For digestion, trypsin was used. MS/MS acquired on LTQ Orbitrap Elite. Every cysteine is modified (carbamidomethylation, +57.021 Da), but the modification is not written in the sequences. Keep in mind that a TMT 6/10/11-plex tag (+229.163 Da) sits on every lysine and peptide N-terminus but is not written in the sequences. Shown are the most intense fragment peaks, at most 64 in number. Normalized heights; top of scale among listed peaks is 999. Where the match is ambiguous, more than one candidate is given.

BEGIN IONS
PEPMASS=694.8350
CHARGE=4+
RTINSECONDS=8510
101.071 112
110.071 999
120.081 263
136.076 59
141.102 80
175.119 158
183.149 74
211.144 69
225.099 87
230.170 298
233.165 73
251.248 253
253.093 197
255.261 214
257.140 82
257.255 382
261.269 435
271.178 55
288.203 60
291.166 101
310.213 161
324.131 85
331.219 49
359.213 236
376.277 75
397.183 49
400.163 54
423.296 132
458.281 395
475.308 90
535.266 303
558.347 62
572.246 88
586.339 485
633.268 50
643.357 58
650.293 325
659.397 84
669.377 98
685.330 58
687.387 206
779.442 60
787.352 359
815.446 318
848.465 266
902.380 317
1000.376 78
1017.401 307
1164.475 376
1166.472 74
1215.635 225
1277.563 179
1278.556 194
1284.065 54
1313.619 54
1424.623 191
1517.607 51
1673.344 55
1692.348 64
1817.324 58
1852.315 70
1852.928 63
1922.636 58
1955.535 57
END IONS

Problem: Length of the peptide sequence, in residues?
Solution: It contains 21 residues.

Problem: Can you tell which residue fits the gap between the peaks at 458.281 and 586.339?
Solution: Observed 128.058, residue mass 128.059, matched to glutamine (Q).

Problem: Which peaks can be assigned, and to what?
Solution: 101.071: imm. Q; 110.071: imm. H; 120.081: imm. F; 175.119: y1; 225.099: internal-DH-CO; 230.170: whole tag; 253.093: internal-DH; 271.178: y2-NH3; 288.203: y2; 324.131: internal-ADH; 331.219: a1; 359.213: b1; 400.163: internal-DHF; 458.281: b2; 535.266: y4; 558.347: a3; 586.339: b3; 633.268: y5-NH3; 650.293: y5; 659.397: a4; 669.377: b4-H2O; 687.387: b4; 787.352: y6; 815.446: b5; 902.380: y7; 1000.376: y8-NH3; 1017.401: y8; 1164.475: y9; 1215.635: b9; 1277.563: y10; 1278.556: y10 M+1; 1424.623: y11

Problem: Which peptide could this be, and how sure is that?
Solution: EVQTQLTADHFLFN[Deamidated]DHDSCLR
Estimated confidence: 99%

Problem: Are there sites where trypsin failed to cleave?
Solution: No missed sites.